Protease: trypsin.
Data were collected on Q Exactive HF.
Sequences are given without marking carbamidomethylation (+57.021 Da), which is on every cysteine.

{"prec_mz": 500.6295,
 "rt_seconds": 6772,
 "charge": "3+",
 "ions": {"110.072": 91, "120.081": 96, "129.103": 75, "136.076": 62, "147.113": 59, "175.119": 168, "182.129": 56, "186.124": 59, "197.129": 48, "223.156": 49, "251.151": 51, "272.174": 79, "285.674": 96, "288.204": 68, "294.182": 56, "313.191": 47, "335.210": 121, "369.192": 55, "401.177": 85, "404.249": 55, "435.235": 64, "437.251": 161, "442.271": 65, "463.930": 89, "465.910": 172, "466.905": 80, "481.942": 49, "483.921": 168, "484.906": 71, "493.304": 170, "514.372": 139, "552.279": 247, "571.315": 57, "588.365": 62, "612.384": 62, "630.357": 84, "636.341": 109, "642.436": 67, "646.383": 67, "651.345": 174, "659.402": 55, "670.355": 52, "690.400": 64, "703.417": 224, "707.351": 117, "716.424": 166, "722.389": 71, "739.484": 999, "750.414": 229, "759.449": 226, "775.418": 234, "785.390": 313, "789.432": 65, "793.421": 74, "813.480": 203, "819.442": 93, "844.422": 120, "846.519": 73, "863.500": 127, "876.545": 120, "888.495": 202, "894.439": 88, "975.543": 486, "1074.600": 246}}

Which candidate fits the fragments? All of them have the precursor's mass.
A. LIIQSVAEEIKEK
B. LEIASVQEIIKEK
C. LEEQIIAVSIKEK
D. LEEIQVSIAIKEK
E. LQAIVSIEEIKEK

LQAIVSIEEIKEK, candidate E. b and y ions matched: 4 for A, 3 for B, 2 for C, 3 for D and 9 for E.

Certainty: 99%
Peak assignments: y(1)-H2O 129.103, y(1) 147.113, b(3) 313.191, y(3) 404.249, b(6) 612.384, y(5) 646.383, y(6) 775.418, y(7) 888.495, y(8) 975.543, y(9) 1074.600